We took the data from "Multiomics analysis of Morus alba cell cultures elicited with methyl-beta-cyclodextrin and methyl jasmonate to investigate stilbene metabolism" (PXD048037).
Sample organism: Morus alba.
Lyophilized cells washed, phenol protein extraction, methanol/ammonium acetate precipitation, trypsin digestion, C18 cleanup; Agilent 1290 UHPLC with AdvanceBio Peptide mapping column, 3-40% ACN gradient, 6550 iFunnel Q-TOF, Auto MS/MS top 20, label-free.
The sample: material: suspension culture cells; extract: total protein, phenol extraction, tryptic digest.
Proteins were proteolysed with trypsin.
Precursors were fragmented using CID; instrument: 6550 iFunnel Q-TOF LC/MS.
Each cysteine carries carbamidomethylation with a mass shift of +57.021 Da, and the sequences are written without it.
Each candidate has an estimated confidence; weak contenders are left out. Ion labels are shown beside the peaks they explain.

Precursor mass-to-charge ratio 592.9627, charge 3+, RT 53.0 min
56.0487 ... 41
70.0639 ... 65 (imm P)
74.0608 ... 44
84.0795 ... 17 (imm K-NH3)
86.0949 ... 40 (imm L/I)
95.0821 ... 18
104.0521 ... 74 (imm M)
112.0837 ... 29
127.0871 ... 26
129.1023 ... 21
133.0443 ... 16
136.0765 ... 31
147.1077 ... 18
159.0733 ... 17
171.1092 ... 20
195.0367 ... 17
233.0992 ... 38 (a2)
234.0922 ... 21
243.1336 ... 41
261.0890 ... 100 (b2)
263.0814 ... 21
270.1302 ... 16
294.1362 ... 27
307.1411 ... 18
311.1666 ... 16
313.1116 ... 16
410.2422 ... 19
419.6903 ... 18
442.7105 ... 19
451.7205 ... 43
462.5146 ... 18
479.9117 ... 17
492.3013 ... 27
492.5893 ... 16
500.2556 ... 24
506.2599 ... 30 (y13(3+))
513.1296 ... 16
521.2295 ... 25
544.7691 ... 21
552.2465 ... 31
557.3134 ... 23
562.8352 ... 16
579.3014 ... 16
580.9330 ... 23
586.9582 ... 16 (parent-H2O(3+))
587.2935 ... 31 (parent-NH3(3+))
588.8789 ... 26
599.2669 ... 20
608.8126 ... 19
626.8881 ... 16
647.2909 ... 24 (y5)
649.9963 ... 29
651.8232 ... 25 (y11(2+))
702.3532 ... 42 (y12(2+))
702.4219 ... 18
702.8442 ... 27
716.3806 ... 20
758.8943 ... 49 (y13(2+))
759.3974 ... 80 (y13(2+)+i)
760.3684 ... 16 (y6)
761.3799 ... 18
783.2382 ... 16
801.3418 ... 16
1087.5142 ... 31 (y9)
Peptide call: MEITSKPTELDEIDR
Certainty: fairly confident, 90%
Not ruled out: none
Formula: C74H125N19O29S
Monoisotopic mass: 1775.8611 Da
Cleavages seen: 6 of 14
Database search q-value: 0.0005
From protein: Chaperone protein (L484_013650, W9QX74)
Location: 499-513